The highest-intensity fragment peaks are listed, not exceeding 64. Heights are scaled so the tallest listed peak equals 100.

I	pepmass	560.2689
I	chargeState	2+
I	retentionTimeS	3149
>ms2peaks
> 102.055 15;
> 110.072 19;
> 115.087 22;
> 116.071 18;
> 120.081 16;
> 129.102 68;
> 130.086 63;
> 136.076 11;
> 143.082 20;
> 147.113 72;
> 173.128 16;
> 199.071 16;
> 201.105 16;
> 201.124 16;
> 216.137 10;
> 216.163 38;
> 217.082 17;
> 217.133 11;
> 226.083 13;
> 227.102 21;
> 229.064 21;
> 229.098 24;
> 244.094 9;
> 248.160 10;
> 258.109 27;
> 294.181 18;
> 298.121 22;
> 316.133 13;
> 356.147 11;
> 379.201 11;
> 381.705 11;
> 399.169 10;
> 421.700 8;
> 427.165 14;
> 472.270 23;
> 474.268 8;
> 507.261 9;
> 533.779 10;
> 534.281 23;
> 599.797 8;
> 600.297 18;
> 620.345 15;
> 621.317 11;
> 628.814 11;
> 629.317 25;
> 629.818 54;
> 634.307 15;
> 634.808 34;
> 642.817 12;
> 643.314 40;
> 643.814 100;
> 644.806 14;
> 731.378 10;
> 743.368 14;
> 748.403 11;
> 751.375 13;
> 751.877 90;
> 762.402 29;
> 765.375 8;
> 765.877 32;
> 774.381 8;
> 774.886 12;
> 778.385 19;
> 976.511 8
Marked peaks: 147.113 = y1 +K; 294.181 = y2 +F; 762.402 = y6; 381.705 = y6(2+); 244.094 = b2 +EN; 129.102 = y1-18; 130.086 = y1-17; 226.083 = b2-18; 102.055 = a1; 120.081 = imm. F
Call: ENNPEEIFK, very high, 99%
Modifications: none
Formula: C49H74N12O18
Calculated monoisotopic mass: 1118.5244 Da
Explained intensity: 23%
Backbone bonds with an ion: 4 of 8
Precursor neutral mass: 1118.523 Da
Order not fixed by the main ion series: E1-N2, P4-I7
Likely interfering peptide: AADLQIQMTK (2+, m/z 559.80): 143.082 = b2; 248.160 = y2; 258.109 = b3; 379.201 = y3; 507.261 = y4; 620.345 = y5; 748.403 = y6; 976.511 = y8

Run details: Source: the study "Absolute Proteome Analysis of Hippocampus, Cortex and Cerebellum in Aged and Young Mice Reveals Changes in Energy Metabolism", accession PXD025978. The sample is from Mus musculus. Conditions of this sample: strain: C57BL/10J; extract: SDS lysate, MED FASP LysC and trypsin digest. The proteins had been digested by trypsin. Tandem mass spectra were obtained on Q Exactive HF by means of HCD fragmentation.